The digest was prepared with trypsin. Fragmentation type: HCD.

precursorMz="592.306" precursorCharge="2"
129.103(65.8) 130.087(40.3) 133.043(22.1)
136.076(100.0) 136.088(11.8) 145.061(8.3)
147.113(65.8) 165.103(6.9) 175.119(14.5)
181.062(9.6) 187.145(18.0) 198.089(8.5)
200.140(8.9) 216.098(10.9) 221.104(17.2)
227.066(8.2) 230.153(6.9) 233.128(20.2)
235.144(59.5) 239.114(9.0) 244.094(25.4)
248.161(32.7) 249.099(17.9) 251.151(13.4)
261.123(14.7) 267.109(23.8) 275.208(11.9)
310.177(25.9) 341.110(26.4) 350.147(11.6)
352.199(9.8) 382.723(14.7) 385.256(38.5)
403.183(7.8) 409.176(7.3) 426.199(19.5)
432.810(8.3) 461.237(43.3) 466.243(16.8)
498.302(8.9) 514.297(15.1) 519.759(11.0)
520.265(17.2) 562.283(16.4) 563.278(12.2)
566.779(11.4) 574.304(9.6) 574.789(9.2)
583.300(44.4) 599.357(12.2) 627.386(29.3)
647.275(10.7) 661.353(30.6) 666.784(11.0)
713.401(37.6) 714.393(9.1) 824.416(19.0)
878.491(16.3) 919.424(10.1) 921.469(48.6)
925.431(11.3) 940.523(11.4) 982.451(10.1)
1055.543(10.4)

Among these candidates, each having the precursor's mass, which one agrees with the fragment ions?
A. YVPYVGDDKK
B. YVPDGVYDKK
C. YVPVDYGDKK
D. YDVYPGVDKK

The peptide is YVPYVGDDKK (A).

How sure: 99%
Ion assignments:
- 147.11: y1
- 275.21: y2
- 562.28: y5
- 661.35: y6
- 824.42: y7
- 921.47: y8
- 461.24: y8++
- 129.10: y1-H2O
- 130.09: y1-NH3
- 235.14: a2
- 583.30: precursor-H2O++
- 136.08: Y immonium
Likely co-fragmented peptide: GSC(+57.02)GGHLEPLR [z=2] - b2 145.06, y1 175.12, y3 385.26, y4 514.30, y5 627.39, y8 878.49